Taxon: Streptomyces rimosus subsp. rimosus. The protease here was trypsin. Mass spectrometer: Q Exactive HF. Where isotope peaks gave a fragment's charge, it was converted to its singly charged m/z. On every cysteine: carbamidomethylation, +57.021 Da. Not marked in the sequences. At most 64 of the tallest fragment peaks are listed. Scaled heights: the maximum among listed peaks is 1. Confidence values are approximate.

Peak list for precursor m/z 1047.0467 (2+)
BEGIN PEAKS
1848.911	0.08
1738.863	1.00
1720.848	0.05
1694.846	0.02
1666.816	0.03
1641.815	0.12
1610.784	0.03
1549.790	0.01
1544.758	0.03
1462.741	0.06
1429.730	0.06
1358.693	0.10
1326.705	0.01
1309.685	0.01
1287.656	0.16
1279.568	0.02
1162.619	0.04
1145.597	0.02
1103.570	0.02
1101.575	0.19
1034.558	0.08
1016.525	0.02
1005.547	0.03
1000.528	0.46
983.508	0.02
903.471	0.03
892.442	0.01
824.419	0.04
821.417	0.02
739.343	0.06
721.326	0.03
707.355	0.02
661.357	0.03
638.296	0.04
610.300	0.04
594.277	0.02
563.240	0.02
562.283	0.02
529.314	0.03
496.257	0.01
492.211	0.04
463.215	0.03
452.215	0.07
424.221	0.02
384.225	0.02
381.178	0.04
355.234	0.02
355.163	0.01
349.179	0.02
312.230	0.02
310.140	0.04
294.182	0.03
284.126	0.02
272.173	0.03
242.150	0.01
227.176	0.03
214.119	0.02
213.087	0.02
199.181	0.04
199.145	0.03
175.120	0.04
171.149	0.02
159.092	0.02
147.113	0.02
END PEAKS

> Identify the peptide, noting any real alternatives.
LLQPPDAAWTPPVLTCSAR
P(correct): 0.99

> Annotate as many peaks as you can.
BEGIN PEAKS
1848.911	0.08 [y17-H2O+]
1738.863	1.00 [y16+]
1720.848	0.05 [y16-H2O+]
1694.846	0.02 [?]
1666.816	0.03 [?]
1641.815	0.12 [y15+]
1610.784	0.03 [?]
1549.790	0.01 [?]
1544.758	0.03 [y14+]
1462.741	0.06 [?]
1429.730	0.06 [y13+]
1358.693	0.10 [y12+]
1326.705	0.01 [?]
1309.685	0.01 [?]
1287.656	0.16 [?]
1279.568	0.02 [?]
1162.619	0.04 [?]
1145.597	0.02 [?]
1103.570	0.02 [?]
1101.575	0.19 [y10+]
1034.558	0.08 [?]
1016.525	0.02 [?]
1005.547	0.03 [?]
1000.528	0.46 [y9+]
983.508	0.02 [y9-NH3+]
903.471	0.03 [y8+]
892.442	0.01 [?]
824.419	0.04 [?]
821.417	0.02 [y15++]
739.343	0.06 [?]
721.326	0.03 [?]
707.355	0.02 [y6+]
661.357	0.03 [?]
638.296	0.04 [int PPDAAW]
610.300	0.04 [?]
594.277	0.02 [?]
563.240	0.02 [?]
562.283	0.02 [?]
529.314	0.03 [?]
496.257	0.01 [?]
492.211	0.04 [?]
463.215	0.03 [?]
452.215	0.07 [int PPDAA]
424.221	0.02 [?]
384.225	0.02 [?]
381.178	0.04 [int PPDA]
355.234	0.02 [b3+]
355.163	0.01 [int PDAA]
349.179	0.02 [?]
312.230	0.02 [?]
310.140	0.04 [int PPD]
294.182	0.03 [int PPV]
284.126	0.02 [int PDA]
272.173	0.03 [?]
242.150	0.01 [int LQ]
227.176	0.03 [b2+]
214.119	0.02 [?]
213.087	0.02 [int PD]
199.181	0.04 [a2+]
199.145	0.03 [?]
175.120	0.04 [y1+]
171.149	0.02 [?]
159.092	0.02 [Imm-W]
147.113	0.02 [?]
END PEAKS